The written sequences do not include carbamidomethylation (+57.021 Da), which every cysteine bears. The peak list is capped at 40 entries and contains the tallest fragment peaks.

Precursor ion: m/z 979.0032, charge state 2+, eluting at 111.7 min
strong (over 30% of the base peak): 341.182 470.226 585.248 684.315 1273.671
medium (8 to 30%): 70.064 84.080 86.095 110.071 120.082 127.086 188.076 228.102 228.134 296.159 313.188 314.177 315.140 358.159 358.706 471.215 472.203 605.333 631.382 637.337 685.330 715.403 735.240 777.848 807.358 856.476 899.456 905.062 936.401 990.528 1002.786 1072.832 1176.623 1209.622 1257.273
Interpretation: [+42.0106]-ANLEDVPSVDLMTELLR (secure)
Mods: acetylation on the N-terminus | Share of listed intensity explained: 64% | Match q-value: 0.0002 | Neutral mass: 1955.992 Da | Order not fixed by the main ion series: A1-N2, S8-V9, D10-M12, T13-R17
Ions assigned: y5 (631.382); y8 (990.528); y10 (1176.623); y11 (1273.671); y11(2+) (637.337); b2 (228.102); b3 (341.182); b4 (470.226); b5 (585.248); b6 (684.315); a3 (313.188); internal NL (228.134); internal LED (358.159); internal NLED (472.203); imm P (70.064); imm L/I (86.095)

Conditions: organism=Morus alba. Sample details: material: suspension culture cells; extract: total protein, phenol extraction, tryptic digest. The proteins underwent trypsin digestion. Instrument: 6550 iFunnel Q-TOF LC/MS, CID.